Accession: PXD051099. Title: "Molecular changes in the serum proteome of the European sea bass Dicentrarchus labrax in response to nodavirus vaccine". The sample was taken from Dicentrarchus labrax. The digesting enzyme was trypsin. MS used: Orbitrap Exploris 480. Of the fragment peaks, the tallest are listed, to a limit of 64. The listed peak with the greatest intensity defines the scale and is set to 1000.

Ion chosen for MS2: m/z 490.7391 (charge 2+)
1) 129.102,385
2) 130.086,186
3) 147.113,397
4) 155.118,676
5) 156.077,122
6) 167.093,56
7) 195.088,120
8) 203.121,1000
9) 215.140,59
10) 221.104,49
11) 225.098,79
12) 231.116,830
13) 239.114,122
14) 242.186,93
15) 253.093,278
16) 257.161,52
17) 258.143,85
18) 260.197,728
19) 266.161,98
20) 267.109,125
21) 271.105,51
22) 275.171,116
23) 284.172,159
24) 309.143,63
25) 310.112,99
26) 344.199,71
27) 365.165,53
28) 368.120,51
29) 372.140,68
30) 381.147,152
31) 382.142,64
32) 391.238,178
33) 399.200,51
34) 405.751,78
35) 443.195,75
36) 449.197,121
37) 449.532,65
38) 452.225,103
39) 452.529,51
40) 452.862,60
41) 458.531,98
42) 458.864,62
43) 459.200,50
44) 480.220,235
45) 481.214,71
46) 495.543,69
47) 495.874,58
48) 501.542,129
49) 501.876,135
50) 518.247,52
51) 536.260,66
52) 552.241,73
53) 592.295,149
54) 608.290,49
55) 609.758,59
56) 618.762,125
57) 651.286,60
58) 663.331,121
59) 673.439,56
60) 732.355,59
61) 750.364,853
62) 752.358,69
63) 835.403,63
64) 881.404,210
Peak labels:
a2 203.121
y7 750.364
b2 231.116
y1 147.113
y1-18 129.102
y8 881.404
y1-17 130.086
y5 592.295
y6 663.331
y2 275.171
y2-17 258.143
y7-18 732.355
y2-18 257.161
Proposed sequence: VMSATSEQK (prob. 0.99)
Modified residues: none
Chemical formula: C39H69N11O16S
Calculated monoisotopic mass: 979.4644 Da
Explained intensity: 43%
Protein: Vitellogenin domain-containing protein (apobb.1, A0A8C4GX89)
Protein's organism: Dicentrarchus labrax
Order not fixed by the main ion series: T5-E7